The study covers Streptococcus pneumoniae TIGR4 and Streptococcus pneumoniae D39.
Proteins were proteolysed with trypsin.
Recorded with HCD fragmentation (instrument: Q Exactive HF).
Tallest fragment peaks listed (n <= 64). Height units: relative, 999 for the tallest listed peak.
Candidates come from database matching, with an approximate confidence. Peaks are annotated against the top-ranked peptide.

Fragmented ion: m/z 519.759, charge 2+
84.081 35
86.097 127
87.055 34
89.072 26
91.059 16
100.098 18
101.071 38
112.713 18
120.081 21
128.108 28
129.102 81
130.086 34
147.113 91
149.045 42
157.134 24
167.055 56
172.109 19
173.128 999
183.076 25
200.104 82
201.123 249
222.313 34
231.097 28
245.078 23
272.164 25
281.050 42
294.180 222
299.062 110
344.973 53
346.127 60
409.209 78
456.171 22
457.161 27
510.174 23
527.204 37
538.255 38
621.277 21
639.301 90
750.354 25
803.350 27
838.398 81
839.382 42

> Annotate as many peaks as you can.
147.113: y1, 294.180: y2, 409.209: y3, 538.255: y4, 639.301: y5, 838.398: y7, 201.123: b2, 272.164: b3, 129.102: y1-H2O, 130.086: y1-NH3, 621.277: y5-H2O, 173.128: a2, 172.109: AQ-CO internal, 200.104: AQ internal, 231.097: TE internal, 245.078: ED internal, 346.127: TED internal, 84.081: K-NH3 immonium, 86.097: L/I immonium, 101.071: Q immonium, 120.081: F immonium

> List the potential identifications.
SLAQTEDFK [near certain]

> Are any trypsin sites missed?
No site was missed.

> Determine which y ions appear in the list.
y1, y2, y3, y4, y5 and y7.